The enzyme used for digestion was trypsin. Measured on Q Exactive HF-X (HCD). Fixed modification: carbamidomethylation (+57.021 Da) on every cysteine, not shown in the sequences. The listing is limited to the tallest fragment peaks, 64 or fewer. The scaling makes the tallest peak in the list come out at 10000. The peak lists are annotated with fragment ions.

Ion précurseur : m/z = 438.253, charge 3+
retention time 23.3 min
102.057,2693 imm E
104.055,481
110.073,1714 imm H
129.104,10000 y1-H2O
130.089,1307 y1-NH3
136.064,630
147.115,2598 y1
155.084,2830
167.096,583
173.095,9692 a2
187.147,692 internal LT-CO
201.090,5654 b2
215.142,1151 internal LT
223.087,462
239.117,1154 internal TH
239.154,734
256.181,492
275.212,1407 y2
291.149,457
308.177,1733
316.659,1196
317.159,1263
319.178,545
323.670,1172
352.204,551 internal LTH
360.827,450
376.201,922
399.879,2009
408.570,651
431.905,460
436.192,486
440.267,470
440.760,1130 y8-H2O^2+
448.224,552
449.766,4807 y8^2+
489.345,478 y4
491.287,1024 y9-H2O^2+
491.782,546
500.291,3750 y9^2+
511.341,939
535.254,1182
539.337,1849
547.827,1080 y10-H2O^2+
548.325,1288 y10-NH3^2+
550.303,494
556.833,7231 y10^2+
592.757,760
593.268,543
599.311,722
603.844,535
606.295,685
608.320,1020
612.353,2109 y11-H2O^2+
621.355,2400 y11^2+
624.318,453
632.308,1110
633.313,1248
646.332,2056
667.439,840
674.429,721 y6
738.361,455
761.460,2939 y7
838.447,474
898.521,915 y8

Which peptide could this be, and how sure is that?
1. AELTHSANTLKK: secure, 99%